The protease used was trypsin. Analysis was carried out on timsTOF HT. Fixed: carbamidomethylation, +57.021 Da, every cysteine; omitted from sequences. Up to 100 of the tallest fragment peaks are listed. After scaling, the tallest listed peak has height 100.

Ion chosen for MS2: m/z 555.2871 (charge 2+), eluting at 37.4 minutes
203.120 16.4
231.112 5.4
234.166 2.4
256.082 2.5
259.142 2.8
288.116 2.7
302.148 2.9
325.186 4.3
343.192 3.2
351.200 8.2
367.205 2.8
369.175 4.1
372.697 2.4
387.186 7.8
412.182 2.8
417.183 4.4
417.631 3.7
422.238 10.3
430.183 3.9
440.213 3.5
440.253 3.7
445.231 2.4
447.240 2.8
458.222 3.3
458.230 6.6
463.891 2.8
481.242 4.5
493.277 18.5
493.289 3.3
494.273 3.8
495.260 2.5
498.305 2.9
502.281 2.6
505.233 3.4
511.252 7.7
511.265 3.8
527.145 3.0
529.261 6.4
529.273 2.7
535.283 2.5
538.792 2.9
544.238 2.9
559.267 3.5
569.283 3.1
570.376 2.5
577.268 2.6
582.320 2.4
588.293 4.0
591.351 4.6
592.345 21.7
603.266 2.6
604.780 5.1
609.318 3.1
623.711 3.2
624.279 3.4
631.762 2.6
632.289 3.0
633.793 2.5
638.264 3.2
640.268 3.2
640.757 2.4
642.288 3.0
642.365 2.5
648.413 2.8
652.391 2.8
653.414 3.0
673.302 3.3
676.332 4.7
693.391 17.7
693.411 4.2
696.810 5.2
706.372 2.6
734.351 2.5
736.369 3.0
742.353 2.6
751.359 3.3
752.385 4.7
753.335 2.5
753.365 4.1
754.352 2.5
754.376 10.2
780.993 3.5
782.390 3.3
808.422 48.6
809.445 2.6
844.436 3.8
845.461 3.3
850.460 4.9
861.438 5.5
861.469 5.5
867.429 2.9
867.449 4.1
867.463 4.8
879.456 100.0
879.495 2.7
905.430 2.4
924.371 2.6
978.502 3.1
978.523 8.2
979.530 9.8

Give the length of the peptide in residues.
Residue count: 11.

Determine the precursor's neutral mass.
Mass (neutral) 1108.560 Da, computed as (m/z − 1.00728) × 2.

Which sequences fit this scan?
* MVADTVAAFGK (99%)

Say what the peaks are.
a2 = 203.120, b2 = 231.112, int ADT = 288.116, b3 = 302.148, y3 = 351.200, int VADT = 387.186, b4 = 417.183, y4 = 422.238, y5 = 493.277, y6 = 592.345, y7 = 693.391, y8 = 808.422, y9-H2O = 861.438, y9 = 879.456, y10 = 978.523, y10 13C = 979.530